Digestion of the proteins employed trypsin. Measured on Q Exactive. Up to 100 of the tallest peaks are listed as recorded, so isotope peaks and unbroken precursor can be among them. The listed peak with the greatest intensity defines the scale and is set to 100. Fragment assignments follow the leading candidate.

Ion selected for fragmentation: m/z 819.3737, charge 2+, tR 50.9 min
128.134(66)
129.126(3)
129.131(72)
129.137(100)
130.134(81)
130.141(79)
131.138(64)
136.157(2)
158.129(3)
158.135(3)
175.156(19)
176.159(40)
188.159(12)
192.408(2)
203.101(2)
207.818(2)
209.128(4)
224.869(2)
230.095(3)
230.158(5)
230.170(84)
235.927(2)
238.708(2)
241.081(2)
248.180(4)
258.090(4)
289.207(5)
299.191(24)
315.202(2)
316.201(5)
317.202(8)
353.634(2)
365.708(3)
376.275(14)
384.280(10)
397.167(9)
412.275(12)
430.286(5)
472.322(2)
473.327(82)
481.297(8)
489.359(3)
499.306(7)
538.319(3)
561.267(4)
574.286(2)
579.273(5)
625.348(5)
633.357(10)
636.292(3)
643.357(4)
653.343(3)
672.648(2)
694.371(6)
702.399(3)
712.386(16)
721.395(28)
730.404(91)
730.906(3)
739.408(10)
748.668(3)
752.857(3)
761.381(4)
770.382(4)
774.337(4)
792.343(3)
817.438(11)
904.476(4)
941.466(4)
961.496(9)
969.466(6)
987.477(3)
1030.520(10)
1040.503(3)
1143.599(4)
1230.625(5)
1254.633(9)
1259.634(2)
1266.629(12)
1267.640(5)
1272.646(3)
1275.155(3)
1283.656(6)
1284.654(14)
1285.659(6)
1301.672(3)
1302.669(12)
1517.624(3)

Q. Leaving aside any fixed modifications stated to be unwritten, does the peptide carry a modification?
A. Yes, list a TMT 6/10/11-plex tag on the N-terminus, phosphorylation on S1, phosphorylation on S3, carbamidomethylation on C8 and a TMT 6/10/11-plex tag on K10.

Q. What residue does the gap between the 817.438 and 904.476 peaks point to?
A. Peak-to-peak difference 87.038; matches serine (S), residue mass 87.032.

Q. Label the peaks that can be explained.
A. 128.134 = reporter ion | 129.126 = reporter ion | 129.131 = reporter ion | 129.137 = reporter ion | 130.134 = reporter ion | 130.141 = reporter ion | 131.138 = reporter ion | 230.170 = whole tag | 376.275 = y1 | 397.167 = b1 | 412.275 = b2-H3PO4 | 473.327 = y2 | 579.273 = b3-H3PO4 | 633.357 = y3 | 636.292 = b4-H3PO4 | 730.404 = y4 | 770.382 = prec-H3PO4²⁺ | 817.438 = y5 | 904.476 = y6 | 961.496 = y7 | 1030.520 = y8-H3PO4 | 1143.599 = y9-H3PO4

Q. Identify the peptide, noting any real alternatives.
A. (tmt)-S(ph)LS(ph)GSSPC(cam)PK(tmt) (confidence 95%)